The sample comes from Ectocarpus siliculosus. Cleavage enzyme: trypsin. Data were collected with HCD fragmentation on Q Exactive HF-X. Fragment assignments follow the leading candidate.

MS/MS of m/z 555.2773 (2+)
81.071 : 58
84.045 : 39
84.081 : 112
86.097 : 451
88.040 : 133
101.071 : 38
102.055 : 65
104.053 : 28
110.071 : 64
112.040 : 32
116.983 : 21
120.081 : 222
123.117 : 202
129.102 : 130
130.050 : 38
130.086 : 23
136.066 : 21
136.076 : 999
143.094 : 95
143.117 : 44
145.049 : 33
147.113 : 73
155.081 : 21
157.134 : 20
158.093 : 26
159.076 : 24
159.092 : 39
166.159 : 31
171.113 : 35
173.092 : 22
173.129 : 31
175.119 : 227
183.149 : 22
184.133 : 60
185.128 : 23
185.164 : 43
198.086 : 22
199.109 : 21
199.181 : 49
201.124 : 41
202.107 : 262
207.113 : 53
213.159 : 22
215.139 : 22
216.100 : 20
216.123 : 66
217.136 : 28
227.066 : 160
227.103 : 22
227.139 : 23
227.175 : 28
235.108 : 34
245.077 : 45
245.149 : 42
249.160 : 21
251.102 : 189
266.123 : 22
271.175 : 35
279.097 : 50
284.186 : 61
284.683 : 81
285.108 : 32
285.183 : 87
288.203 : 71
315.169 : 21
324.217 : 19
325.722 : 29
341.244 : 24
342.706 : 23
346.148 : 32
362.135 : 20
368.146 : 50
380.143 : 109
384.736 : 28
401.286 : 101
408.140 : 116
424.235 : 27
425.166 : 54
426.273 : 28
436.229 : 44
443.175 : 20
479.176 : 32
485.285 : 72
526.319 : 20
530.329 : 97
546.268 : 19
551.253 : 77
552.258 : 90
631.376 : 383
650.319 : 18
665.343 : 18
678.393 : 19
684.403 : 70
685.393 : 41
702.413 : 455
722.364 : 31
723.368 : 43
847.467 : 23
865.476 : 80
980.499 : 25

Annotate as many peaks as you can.
y1 at 175.119, y2 at 288.203, y3 at 401.286, y4 at 530.329, y5 at 631.376, y6 at 702.413, y7 at 865.476, y8 at 980.499, b1 at 130.050, b2 at 245.077, b3 at 408.140, b4 at 479.176, y1-NH3 at 158.093, y2-NH3 at 271.175, y6-H2O at 684.403, y6-NH3 at 685.393, y6-H2O++ at 342.706, y7-H2O at 847.467, y7-H2O++ at 424.235, b2-H2O at 227.066, a1 at 102.055, a3 at 380.143, parent-H2O++ at 546.268, AT-H2O internal at 155.081, AT internal at 173.092, LL-CO internal at 199.181, YA-CO internal at 207.113, LL internal at 227.175, YA internal at 235.108, DY-CO internal at 251.102, DY internal at 279.097, imm E-H2O at 84.045, imm L/I at 86.097, imm D at 88.040, imm Y at 136.076

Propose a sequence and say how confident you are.
[Acetyl]-SDYATELLR
Confidence: 99%

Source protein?
E2 ubiquitin-conjugating enzyme (Esi_0111_0059, D8LCV8), residues 2 to 10.

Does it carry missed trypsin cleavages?
No site was missed.

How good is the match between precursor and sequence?
Theoretical m/z = 555.2773, thus error = 0.0 ppm.